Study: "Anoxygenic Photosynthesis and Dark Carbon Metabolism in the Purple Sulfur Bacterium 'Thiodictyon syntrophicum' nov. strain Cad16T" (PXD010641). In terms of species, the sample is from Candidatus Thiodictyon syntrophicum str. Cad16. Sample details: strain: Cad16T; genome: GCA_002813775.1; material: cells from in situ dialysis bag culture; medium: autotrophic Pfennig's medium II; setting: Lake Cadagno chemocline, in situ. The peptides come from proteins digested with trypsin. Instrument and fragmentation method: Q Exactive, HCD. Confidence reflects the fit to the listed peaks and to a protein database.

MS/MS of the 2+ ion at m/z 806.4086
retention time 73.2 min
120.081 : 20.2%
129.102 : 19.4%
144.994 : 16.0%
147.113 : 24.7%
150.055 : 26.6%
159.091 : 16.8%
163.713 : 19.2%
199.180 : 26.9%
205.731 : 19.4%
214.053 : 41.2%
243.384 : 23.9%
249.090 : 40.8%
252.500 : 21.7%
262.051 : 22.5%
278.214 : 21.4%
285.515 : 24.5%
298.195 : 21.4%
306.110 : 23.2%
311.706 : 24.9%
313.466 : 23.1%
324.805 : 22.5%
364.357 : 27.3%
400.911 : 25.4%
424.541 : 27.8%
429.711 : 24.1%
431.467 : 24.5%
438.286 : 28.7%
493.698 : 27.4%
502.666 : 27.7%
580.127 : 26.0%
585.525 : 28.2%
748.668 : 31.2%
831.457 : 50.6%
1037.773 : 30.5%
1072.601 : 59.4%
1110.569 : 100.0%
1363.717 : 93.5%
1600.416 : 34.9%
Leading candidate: TM[Oxidation]GSFGALLQESLNK
Chance of being right: 0.90
Modified residues: oxidation on M2
Precursor mass error: +3.2 ppm
Intensity explained: 28%
Backbone bonds with an ion: 5 of 14
Protein: 30S ribosomal protein S1 (THSYN_06825, A0A2K8U535)
Residues: 399-413
Taxon: Candidatus Thiodictyon
Residues the ladder does not order: T1-M2, S4-F5, G6-L8, L9-N14
Peak annotations: 120.08 (imm F), 129.10 (y1-18), 147.11 (y1), 249.09 (b2), 306.11 (b3), 831.46 (y7), 1072.60 (y10), 1363.72 (y13)